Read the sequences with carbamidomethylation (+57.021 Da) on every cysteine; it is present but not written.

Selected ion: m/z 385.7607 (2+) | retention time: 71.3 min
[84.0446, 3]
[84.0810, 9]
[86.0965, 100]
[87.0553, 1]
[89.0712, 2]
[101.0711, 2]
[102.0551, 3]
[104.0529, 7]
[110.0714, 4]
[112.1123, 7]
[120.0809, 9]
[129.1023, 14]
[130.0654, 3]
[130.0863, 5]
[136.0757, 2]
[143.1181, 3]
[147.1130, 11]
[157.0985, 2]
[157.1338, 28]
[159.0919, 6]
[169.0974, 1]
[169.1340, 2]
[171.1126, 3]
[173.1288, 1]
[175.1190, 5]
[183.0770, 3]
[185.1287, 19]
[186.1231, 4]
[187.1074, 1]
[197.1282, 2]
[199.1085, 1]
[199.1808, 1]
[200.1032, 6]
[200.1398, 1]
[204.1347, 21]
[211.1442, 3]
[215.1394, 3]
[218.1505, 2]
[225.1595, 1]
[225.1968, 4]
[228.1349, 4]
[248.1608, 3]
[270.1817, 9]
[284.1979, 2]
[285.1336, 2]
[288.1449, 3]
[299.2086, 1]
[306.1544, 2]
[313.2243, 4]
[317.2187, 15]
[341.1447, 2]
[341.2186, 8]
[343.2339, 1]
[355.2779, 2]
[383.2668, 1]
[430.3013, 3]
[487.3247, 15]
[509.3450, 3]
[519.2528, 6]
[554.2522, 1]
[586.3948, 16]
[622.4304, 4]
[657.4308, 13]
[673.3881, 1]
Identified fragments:
84.0810 imm K-NH3
86.0965 imm L/I
129.1023 y1-H2O
130.0863 y1-NH3
143.1181 int AV-CO
147.1130 y1
157.0985 int VG
157.1338 a2
171.1126 int AV
185.1287 b2
186.1231 y2-H2O
187.1074 y2-NH3
204.1347 y2
228.1349 int AVG
270.1817 int VGL
284.1979 b3
299.2086 y3-H2O
313.2243 a4
317.2187 y3
341.2186 b4
383.2668 int VGLI
430.3013 y4
487.3247 y5
586.3948 y6
657.4308 y7
Top hit: LAVGLIGK [99%]
PTMs: none
Molecular formula: C36H67N9O9
Theoretical neutral mass: 769.5062 Da
Precursor error: +0.9 ppm
Explained intensity: 72%
Bonds covered: 7 of 7
Source protein: 3-hydroxyacyl-CoA dehydrogenase type-2 (732961, Q1HPX9)
Location: 125-132

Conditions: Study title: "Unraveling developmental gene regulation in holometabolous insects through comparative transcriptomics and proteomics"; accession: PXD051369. The origin of the sample is Bombyx mori. Conditions of this sample: material: whole animal; time: egg, freshly laid (white); stage: egg. Digestion protease: trypsin. MS/MS on Orbitrap Exploris 480, fragmentation by HCD.